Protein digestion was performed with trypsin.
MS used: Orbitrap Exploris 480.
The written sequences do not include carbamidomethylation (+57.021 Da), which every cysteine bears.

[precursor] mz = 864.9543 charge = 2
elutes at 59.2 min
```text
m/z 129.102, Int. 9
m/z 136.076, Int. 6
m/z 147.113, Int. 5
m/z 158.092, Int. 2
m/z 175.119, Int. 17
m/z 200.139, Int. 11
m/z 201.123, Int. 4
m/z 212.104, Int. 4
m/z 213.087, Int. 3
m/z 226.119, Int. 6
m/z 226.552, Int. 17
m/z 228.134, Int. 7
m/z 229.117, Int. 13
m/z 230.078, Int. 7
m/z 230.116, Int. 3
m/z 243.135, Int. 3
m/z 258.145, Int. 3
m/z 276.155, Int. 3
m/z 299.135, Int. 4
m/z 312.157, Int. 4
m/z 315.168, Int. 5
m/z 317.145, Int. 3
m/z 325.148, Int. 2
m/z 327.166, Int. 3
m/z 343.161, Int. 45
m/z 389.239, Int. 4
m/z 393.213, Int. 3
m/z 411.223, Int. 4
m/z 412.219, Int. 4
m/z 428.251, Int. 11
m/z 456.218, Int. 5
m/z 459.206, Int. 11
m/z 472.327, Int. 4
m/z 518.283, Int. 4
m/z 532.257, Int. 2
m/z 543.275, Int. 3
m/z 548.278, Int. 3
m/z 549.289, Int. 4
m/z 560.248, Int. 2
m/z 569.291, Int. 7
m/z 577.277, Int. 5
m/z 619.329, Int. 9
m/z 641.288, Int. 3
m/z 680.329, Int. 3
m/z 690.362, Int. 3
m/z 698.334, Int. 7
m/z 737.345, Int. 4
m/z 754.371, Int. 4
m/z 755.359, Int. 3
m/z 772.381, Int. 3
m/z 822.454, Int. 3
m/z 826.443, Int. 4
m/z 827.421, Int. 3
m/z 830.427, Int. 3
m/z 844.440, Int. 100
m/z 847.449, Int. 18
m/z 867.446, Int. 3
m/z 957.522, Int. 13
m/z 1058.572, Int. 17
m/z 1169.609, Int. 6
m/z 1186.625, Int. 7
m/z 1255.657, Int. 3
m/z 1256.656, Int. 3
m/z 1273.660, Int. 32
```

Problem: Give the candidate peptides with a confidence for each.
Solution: IDNISQTIPQTELEK
How sure: very strong
Competing matches: n/a

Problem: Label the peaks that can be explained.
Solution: 844.440 (y(7)) | 343.161 (b(3)) | 1273.660 (y(11)) | 1058.572 (y(9)) | 957.522 (y(8)) | 229.117 (b(2)) | 200.139 (internal-NI-CO) | 129.102 (y(1)-H2O) | 619.329 (y(5)) | 569.291 (internal-PQTEL) | 1186.625 (y(10)) | 230.078 (internal-DN) | 698.334 (internal-PQTELE) | 228.134 (internal-NI) | 226.119 (internal-PQ) | 1169.609 (y(10)-NH3) | 315.168 (a(3)) | 147.113 (y(1)) | 299.135 (internal-SQT-H2O) | 389.239 (y(3)) | 754.371 (b(7)-H2O) | 212.104 (internal-QT-H2O) | 201.123 (a(2)) | 518.283 (y(4)) | 827.421 (y(7)-NH3) | 1256.656 (y(11)-H2O iso1) | 772.381 (b(7)) | 543.275 (b(5)) | 327.166 (internal-PQT) | 755.359 (b(7)-NH3) | 243.135 (internal-EL) | 1255.657 (y(11)-H2O) | 258.145 (y(2)-H2O) | 317.145 (internal-SQT) | 276.155 (y(2)) | 230.116 (internal-QT) | 325.148 (b(3)-H2O)